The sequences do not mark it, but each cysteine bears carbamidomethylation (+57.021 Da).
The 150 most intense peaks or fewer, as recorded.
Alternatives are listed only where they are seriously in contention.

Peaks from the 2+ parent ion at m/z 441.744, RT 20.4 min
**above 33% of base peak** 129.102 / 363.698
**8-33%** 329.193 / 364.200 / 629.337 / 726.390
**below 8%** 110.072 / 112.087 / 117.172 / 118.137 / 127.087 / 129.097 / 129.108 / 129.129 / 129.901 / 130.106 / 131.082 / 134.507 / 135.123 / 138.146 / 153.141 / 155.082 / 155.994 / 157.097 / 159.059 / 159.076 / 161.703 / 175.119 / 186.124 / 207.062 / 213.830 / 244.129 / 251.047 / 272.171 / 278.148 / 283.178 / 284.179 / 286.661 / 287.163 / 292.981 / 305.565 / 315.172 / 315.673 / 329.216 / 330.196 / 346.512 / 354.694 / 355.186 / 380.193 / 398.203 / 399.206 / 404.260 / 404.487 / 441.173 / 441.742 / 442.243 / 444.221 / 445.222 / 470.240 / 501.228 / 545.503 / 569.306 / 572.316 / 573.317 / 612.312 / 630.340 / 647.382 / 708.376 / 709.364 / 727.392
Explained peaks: immonium R-NH3 at 112.087, int. PG-CO at 127.087, a_2 at 129.102, int. PG at 155.082, b_2 at 157.097, y_1 at 175.119, int. GK at 186.124, int. KD at 244.129, y_2 at 272.171, y_5-NH3²⁺ at 278.148, int. PGK at 283.178, int. PGK+i at 284.179, y_5²⁺ at 286.661, y_5²⁺+i at 287.163, y_6²⁺ at 315.172, y_6²⁺+i at 315.673, y_3 at 329.193, y_3+i at 330.196, y_7-NH3²⁺ at 355.186, y_7²⁺ at 363.698, y_7²⁺+i at 364.200, int. PGKD at 398.203, int. PGKD+i at 399.206, precursor²⁺ at 441.742, precursor²⁺+i at 442.243, y_4 at 444.221, y_4+i at 445.222, y_5 at 572.316, y_5+i at 573.317, y_6-NH3 at 612.312, y_6 at 629.337, y_6+i at 630.340, y_7-NH3 at 709.364, y_7 at 726.390, y_7+i at 727.392
Rank 1: GVPGKDGPR
Conf.: firm, 99%
Runners-up: -
Modified residues: none
Explained intensity: 90%
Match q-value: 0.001
Protein match: Collagen alpha-1(III) chain (Col3a1, P08121)
Position in protein: 752-760
Protein's organism: Mus musculus

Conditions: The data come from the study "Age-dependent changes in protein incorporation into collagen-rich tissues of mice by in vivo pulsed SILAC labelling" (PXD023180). The biological source of the sample is Mus musculus. Male mice were fed a heavy-lysine SILAC diet for 3-week pulses at different ages (weaning to 7 weeks, with or without a 3-week light chase; 12–15 weeks; 42–45 weeks). The study measured new protein incorporation into cartilage, bone, skin and plasma to follow proteome turnover during skeletal growth and ageing. The proteins were cleaved with trypsin. Fragmentation mode: HCD.